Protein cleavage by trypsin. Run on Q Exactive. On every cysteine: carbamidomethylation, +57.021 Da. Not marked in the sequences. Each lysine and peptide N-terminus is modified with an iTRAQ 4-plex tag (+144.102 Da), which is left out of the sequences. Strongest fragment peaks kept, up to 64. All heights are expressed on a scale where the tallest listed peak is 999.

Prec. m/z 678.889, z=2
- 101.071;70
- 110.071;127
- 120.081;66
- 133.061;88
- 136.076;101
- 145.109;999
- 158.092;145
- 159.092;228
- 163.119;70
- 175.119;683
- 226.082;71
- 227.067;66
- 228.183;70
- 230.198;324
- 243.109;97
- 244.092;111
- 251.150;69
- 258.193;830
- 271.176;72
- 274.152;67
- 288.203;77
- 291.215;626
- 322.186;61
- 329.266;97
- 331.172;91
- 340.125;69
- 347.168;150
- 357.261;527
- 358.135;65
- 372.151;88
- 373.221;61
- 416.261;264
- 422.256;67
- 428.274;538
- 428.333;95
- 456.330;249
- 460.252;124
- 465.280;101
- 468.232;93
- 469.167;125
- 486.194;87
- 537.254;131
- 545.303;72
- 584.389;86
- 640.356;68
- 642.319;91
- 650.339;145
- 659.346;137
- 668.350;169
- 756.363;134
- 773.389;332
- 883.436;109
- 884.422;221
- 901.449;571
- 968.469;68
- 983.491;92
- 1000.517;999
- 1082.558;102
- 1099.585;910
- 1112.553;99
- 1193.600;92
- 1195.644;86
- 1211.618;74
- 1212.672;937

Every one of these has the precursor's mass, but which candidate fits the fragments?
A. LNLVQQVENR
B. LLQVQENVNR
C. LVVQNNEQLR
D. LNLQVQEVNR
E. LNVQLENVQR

The answer is LVVQNNEQLR, option C. Series b and y, matched ions: 5 for A, 3 for B, 13 for C, 3 for D and 3 for E.

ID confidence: confident
Interpreted peaks: 145.11 cleaved tag | 1000.52 y8 | 1099.59 y9 | 258.19 b1 | 175.12 y1 | 901.45 y7 | 357.26 b2 | 773.39 y6 | 230.20 a1 | 416.26 y3 | 456.33 b3 | 884.42 y7-NH3 | 158.09 y1-NH3 | 659.35 y5 | 756.36 y6-NH3 | 244.09 NE internal | 883.44 y7-H2O | 1082.56 y9-NH3 | 243.11 QN internal | 329.27 a2 | 428.33 a3 | 983.49 y8-NH3 | 642.32 y5-NH3 | 372.15 NEQ internal | 486.19 QNNE internal | 584.39 b4 | 288.20 y2 | 271.18 y2-NH3 | 545.30 y4 | 226.08 NE-H2O internal | 101.07 immonium Q | 340.13 NNE-H2O internal | 358.14 NNE internal